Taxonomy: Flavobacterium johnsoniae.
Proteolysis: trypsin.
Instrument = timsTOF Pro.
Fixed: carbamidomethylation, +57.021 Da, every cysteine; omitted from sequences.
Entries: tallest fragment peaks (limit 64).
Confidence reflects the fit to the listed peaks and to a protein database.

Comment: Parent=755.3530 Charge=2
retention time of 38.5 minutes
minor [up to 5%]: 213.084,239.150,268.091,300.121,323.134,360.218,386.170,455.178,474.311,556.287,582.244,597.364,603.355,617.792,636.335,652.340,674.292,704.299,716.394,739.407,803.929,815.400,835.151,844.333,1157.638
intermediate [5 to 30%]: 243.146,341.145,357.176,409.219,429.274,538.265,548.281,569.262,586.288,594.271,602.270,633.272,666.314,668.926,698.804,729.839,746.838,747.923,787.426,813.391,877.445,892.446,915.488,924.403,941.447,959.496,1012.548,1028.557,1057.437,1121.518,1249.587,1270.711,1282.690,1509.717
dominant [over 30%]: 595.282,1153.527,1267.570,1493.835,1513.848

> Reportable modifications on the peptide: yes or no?
The answer is no.

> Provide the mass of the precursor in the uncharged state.
Applying (m/z − 1.00728) × 2 yields 1508.691 Da.

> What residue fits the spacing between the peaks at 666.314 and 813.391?
The peaks are 147.077 apart, matching phenylalanine (F) with residue mass 147.068.

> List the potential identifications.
{"LENPDQFADAFSR": "confident"}

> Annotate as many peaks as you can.
323.13: internal ENP-18, 341.15: internal ENP, 357.18: b3, 409.22: y3, 569.26: b5, 595.28: y5, 666.31: y6, 698.80: y12(2+), 746.84: parent-17(2+), 813.39: y7, 941.45: y8, 1153.53: y10, 1267.57: y11